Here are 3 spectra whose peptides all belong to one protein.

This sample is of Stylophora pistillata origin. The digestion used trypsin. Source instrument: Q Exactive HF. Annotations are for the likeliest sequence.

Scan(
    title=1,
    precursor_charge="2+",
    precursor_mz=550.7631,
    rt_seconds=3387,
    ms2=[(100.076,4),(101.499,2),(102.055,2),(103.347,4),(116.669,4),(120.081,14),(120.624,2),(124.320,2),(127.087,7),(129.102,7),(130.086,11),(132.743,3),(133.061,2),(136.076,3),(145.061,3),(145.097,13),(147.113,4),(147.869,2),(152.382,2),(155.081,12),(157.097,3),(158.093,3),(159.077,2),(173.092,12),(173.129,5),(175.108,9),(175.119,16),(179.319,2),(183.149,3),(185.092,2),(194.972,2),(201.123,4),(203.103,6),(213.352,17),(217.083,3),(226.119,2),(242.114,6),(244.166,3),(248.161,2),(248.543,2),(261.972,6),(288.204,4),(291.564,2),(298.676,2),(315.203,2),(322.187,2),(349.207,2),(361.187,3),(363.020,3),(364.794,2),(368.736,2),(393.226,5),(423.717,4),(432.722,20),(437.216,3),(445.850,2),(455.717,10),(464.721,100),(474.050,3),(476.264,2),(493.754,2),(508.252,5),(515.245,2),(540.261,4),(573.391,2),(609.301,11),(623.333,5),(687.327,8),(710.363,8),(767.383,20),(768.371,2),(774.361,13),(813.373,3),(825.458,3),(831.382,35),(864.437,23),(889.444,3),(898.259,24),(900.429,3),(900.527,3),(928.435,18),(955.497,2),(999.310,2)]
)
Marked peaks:
* 464.72 = y8(2+)
* 831.38 = y7
* 864.44 = y8-64
* 432.72 = y8-64(2+)
* 767.38 = y7-64
* 928.44 = y8
* 175.12 = y1
* 120.08 = immonium F
* 774.36 = y6
* 145.10 = a2
* 173.09 = b2
* 155.08 = b2-18
* 455.72 = y8-18(2+)
* 710.36 = y6-64
* 687.33 = y5
* 242.11 = int. PGS
* 393.23 = y3
* 623.33 = y5-64
* 540.26 = y4
* 813.37 = y7-18
* 158.09 = y1-17
* 145.06 = int. GS
* 322.19 = y2
* 476.26 = y4-64
* 515.25 = y9(2+)
ID: ATPGSFM[+15.9949]AFR
Est. probability: 99%

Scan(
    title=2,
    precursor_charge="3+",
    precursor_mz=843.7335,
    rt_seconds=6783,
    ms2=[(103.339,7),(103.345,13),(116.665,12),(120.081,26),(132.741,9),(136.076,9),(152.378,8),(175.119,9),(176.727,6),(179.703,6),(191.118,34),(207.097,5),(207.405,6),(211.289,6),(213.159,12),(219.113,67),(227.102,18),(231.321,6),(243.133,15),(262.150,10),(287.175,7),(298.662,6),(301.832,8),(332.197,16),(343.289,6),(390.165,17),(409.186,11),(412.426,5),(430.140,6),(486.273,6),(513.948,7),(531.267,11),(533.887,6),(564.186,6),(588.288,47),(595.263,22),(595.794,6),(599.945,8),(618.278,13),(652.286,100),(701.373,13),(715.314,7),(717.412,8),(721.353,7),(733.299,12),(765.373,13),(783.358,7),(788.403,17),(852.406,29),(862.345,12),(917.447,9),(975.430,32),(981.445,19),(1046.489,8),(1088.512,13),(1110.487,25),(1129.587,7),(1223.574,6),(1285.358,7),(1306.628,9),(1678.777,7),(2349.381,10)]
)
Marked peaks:
* 652.29 = y5
* 219.11 = b2
* 588.29 = y5-64
* 191.12 = a2
* 852.41 = y7
* 120.08 = immonium F
* 1110.49 = y9
* 595.26 = y4
* 981.45 = y8
* 227.10 = int. PE
* 788.40 = y7-64
* 390.17 = int. PEY
* 332.20 = b3
* 243.13 = int. EL
* 618.28 = int. PEYID
* 701.37 = y6-64
* 765.37 = y6
* 733.30 = int. PEYIDD
* 531.27 = y4-64
* 409.19 = y3
* 262.15 = y2
* 175.12 = y1
* 917.45 = y8-64
* 136.08 = immonium Y
* 1306.63 = b11
* 1046.49 = b9-18
* 721.35 = b6
* 1223.57 = y10
ID: AFIPEYIDDELLEESLGWM[+15.9949]SR
Est. probability: 99%

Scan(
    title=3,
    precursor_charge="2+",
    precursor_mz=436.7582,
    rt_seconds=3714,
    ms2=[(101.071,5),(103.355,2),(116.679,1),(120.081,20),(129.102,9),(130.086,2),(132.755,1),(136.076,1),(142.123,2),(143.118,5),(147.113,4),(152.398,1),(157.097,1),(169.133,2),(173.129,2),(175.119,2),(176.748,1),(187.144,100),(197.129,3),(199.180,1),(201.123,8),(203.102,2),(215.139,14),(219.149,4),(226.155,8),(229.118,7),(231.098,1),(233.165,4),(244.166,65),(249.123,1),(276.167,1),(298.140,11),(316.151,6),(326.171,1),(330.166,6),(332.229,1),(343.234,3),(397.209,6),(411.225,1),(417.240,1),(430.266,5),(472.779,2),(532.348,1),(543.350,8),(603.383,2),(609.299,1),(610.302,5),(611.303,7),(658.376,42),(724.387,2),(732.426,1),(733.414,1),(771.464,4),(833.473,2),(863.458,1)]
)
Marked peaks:
* 187.14 = a2
* 244.17 = y2
* 658.38 = y6
* 215.14 = b2
* 298.14 = int. DLS-18
* 129.10 = y1-18
* 201.12 = int. LS
* 543.35 = y5
* 226.16 = y2-18
* 229.12 = int. LD
* 316.15 = int. DLS
* 330.17 = b3
* 430.27 = y4
* 771.46 = y7
* 147.11 = y1
* 343.23 = y3
* 197.13 = b2-18
* 173.13 = int. LS-28
* 130.09 = y1-17
ID: TLDLSVPK
Est. probability: 99%

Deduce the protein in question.
CD109 antigen (CD109, A0A2B4SN98).

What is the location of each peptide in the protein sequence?
ATPGSFMAFR (579-588), TLDLSVPK (912-919), AFIPEYIDDELLEESLGWMSR (1034-1054).

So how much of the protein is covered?
Residue count: 39 covered of 1499 total (3%).